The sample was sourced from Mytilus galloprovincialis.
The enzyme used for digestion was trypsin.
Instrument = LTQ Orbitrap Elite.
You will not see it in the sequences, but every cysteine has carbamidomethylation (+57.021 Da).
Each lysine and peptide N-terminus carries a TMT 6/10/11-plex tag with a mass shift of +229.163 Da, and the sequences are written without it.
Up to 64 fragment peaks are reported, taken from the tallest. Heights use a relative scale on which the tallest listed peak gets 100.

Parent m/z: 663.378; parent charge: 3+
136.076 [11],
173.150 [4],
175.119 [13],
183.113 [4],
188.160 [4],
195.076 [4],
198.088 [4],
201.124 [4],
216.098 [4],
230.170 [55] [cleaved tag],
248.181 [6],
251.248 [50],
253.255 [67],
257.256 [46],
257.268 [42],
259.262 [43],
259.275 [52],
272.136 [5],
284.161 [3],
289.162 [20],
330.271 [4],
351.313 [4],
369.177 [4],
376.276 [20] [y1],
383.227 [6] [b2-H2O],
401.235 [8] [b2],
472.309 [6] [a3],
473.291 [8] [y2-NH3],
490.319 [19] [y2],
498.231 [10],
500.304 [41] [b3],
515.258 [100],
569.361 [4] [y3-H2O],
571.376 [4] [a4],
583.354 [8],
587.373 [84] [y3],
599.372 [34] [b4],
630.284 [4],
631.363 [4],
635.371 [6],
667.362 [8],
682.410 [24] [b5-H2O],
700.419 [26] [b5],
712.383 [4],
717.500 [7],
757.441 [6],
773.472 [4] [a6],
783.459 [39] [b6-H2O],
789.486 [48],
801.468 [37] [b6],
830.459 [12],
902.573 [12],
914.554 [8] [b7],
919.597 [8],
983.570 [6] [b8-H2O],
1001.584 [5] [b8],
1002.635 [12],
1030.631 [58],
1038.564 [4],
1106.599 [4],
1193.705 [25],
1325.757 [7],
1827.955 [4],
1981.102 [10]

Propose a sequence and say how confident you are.
* NGVVTTISANTNPNK 99%

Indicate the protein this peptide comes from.
Hemicentin (MGAL_10B047027, A0A8B6FU41), residues 1382 to 1396.

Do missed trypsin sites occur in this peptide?
The peptide contains none.

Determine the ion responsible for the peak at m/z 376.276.
That's y1 at m/z 376.276, in other words the last residue (K), charge 1+.